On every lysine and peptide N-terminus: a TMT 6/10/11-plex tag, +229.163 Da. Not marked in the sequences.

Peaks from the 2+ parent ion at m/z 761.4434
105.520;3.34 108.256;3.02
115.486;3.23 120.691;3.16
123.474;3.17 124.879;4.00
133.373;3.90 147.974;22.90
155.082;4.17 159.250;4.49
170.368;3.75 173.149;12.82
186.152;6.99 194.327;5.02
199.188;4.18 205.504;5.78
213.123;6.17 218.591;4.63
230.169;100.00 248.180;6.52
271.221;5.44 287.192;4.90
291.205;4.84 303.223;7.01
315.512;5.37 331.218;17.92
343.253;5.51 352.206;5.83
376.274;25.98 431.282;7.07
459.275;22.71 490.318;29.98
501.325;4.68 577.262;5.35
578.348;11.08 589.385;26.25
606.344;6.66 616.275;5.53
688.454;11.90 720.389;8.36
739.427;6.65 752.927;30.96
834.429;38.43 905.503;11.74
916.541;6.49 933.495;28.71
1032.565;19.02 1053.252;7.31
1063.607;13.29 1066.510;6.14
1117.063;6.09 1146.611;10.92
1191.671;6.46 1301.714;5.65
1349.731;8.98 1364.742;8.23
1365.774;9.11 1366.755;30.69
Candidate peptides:
- TQFNNVVNK, 99%
Modifications: only the fixed ones | Formula: C62[13C]8H114N16[15N]2O19 | Monoisotopic mass: 1520.8717 Da | Share of listed intensity explained: 64% | Cleavages seen: 8 of 8 | Protein: Nesprin-1 (SYNE1, A0A8C0SWQ7) | Observed mass: 1520.872 Da
Peak annotations:
230.169	whole tag
834.429	b5
752.927	precursor-17^2
490.318	y2
933.495	b6
589.385	y3
376.274	y1
459.275	b2
1032.565	b7
331.218	b1
1063.607	y7
688.454	y4
905.503	a6
578.348	a3
1146.611	b8
720.389	b4
431.282	a2
303.223	a1
606.344	b3
916.541	y6
1191.671	y8

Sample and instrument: Sample origin: Canis lupus familiaris. Experimental condition: strain: MDCK-II. Enzymatic digestion was performed using trypsin. Source instrument: Orbitrap Fusion Lumos.